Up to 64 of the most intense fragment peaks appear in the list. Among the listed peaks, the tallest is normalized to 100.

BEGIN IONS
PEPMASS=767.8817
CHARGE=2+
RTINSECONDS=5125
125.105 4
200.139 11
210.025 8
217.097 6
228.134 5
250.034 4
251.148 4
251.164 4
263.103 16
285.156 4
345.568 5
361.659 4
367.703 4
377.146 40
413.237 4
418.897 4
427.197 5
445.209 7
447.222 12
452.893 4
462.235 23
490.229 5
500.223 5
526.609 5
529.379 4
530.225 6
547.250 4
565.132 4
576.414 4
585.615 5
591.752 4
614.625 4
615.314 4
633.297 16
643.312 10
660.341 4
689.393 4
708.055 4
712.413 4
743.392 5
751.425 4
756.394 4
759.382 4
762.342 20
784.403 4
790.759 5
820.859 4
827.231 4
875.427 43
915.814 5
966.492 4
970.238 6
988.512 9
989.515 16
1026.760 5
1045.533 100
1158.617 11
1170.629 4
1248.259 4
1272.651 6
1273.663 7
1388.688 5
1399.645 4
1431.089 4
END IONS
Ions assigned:
- 200.139: int NI-28
- 228.134: int NI
- 263.103: b2
- 285.156: int NIG
- 377.146: b3
- 413.237: int GILE
- 447.222: y4
- 462.235: a4
- 490.229: b4
- 530.225: b5-17
- 547.250: b5
- 633.297: y5
- 643.312: b6-17
- 660.341: b6
- 756.394: b7-17
- 762.342: y6
- 875.427: y7
- 988.512: y8
- 1045.533: y9
- 1158.617: y10
- 1272.651: y11
- 1273.663: y11 isotope
Sequence: FDNIGILEWNADK [almost certain, 99%]
Formula: C70H103N17O22
Intensity explained: 64%
Bond coverage: 8 of 12
Observed mass: 1533.749 Da
Order not shown by the fragments: F1-D2, N10-K13

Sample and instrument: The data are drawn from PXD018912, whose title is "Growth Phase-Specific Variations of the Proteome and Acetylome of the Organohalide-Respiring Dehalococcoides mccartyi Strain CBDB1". The sample originates from Dehalococcoides mccartyi CBDB1. The proteins were cleaved with trypsin.